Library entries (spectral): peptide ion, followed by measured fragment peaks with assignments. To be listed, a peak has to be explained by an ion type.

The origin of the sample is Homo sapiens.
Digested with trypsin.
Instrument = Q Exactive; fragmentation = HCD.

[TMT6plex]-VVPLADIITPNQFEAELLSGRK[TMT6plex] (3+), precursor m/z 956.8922
183.150 [91] internal-PL-CO | 211.145 [95] internal-PL | 212.103 [79] internal-PN
230.170 [555] cleaved tag | 282.181 [102] internal-PLA | 300.156 [71] internal-LAD
301.244 [391] a1+ | 329.239 [918] b1+ | 340.161 [123] internal-PNQ
376.276 [104] y1+ | 397.209 [486] internal-PLAD | 400.312 [116] a2+
428.307 [1000] b2+ | 451.803 [84] y6++ | 510.293 [171] internal-PLADI
551.842 [71] y8++ | 638.444 [164] b4+ | 659.405 [78] y4-NH3+
676.432 [94] y4+ | 709.482 [92] b5+ | 789.515 [64] y5+
824.509 [836] b6+ | 859.476 [261] y13++ | 902.599 [102] y6+
910.001 [119] y14++ | 937.593 [229] b7+ | 1023.088 [65] y16++
1050.677 [113] b8+ | 1102.678 [169] y8+ | 1151.724 [119] b9+
1221.182 [78] y20++ | 1231.725 [124] y9+ | 1378.790 [121] y10+
1717.942 [414] y13+ | 1818.993 [136] y14+ | 1932.061 [64] y15+
ID confidence: 99%